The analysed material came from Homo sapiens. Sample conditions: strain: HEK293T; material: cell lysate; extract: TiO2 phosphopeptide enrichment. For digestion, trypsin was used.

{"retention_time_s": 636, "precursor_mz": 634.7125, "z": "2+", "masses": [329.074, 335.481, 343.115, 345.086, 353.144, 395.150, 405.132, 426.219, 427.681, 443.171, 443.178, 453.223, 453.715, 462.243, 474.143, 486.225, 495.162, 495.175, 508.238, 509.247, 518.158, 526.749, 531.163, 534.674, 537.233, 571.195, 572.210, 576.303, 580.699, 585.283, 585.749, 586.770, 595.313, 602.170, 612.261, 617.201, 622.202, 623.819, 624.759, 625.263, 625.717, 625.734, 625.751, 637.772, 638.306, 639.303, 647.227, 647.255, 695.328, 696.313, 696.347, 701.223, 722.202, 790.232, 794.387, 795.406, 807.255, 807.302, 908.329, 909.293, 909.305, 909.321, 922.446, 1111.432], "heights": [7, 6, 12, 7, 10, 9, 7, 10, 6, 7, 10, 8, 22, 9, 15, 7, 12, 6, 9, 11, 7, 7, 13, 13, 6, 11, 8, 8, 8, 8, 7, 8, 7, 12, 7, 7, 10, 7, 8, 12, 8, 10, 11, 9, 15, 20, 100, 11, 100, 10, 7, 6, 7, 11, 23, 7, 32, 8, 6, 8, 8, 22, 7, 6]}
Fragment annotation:
m/z 534.67: y7++
m/z 602.17: int(TC[+57.0215]PY[+79.9663])
m/z 622.20: b5
m/z 625.72: precursor-H2O++
m/z 647.23: y4
m/z 790.23: y5-NH3
m/z 807.26: y5
Match: EAC[+57.0215]TC[+57.0215]PY[+79.9663]C[+57.0215]K (fairly confident, 90%)
Mods: carbamidomethylation on C3, carbamidomethylation on C5, phosphorylation on Y7 and carbamidomethylation on C8
Theoretical neutral mass: 1267.4073 Da
Precursor mass error: +2.5 ppm
Matched intensity: 23%
Protein match: Transcription factor Sp1 (SP1, P08047)
Residues: 602-610